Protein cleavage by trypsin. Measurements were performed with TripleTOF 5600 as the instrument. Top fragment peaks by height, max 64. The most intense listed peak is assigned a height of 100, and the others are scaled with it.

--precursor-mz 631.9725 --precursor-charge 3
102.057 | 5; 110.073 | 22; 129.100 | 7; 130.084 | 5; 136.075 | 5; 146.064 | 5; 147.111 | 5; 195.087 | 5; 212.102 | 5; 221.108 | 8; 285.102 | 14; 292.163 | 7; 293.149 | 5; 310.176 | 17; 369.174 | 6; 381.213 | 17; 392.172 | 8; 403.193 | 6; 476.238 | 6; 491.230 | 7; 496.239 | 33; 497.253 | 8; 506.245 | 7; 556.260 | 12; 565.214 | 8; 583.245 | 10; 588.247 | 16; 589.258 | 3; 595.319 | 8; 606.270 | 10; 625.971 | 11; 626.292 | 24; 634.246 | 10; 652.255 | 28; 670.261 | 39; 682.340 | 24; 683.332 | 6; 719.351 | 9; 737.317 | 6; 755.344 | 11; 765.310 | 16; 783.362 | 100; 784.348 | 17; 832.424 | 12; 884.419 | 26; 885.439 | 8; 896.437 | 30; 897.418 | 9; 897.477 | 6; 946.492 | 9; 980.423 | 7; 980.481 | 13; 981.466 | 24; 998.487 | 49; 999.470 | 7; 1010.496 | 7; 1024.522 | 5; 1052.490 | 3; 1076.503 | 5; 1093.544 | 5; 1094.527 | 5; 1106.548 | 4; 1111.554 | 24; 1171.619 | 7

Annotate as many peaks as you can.
y1 +K	147.111
y2 +Y	310.176
y3 +A	381.213
y4 +N[+0.9840]	496.239
y5 +V	595.319
y6 +S	682.340
y8 +TT	884.419
y9 +N	998.487
y10 +I	1111.554
b2 +HM[+15.9949]	285.102
b7	670.261
b8(2+) +I	392.172
b9 +I	896.437
b11(2+) +NT	556.260
y1-NH3	130.084
y2-H2O	292.163
y2-NH3	293.149
y9-H2O	980.481
y9-NH3	981.466
y9-NH3(2+)	491.230
y10-H2O	1093.544
y10-NH3	1094.527
y14-H2O(2+)	719.351
b6-H2O	565.214
b7-H2O	652.255
b16-NH3(2+)	784.348
prec-H2O(3+)	625.971
prec-NH3(3+)	626.292
int. GPG	212.102
immonium H	110.073
immonium Y	136.075

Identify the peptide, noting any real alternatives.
{"HM[+15.9949]GPGSSIINTTSVN[+0.9840]AYK": "fairly high"}

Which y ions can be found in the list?
y1, y2, y3, y4, y5, y6, y8, y9 and y10.

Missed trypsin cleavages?
No missed cleavages.

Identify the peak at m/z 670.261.
It is b7 at m/z 670.261: the first 7 residues (HMGPGSS), charge 1+.